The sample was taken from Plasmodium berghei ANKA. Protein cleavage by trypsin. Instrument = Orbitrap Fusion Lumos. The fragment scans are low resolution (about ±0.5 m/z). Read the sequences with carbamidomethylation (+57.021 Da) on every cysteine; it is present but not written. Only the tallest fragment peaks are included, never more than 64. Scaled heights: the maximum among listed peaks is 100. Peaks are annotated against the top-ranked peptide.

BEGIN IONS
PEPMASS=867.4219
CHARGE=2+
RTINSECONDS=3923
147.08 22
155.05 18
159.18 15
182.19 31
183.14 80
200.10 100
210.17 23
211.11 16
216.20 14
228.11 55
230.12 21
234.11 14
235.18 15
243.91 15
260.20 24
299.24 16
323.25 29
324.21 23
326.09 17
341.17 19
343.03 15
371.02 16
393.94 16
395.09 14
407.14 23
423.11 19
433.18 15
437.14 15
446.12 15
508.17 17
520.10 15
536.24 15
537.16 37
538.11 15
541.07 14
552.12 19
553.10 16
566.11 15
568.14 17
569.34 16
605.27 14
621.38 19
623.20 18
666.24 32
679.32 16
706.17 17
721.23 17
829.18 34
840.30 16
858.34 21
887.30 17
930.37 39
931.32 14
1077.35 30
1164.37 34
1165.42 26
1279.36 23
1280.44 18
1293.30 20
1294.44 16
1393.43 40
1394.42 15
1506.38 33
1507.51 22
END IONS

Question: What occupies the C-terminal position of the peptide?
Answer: Lysine, i.e. K.

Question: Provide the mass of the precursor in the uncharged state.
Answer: Computed: 1732.829 Da. Method: (m/z − 1.00728) × 2.

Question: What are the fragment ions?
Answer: 147.08 [y1] | 200.10 [a2] | 210.17 [b2-H2O] | 228.11 [b2] | 260.20 [y2] | 323.25 [b3-H2O] | 341.17 [b3] | 423.11 [y3] | 437.14 [b4-H2O] | 520.10 [y4-NH3] | 537.16 [y4] | 538.11 [y4 iso1] | 552.12 [b5-H2O] | 666.24 [y5] | 829.18 [y6] | 858.34 [precursor-H2O++] | 887.30 [b8-H2O] | 930.37 [y7] | 931.32 [y7 iso1] | 1077.35 [y8] | 1164.37 [y9] | 1165.42 [y9 iso1] | 1279.36 [y10] | 1280.44 [y10 iso1] | 1293.30 [b11-H2O] | 1393.43 [y11] | 1394.42 [y11 iso1] | 1506.38 [y12] | 1507.51 [y12 iso1]

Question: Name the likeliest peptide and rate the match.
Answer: QVLNDSFTYENYLK (confident)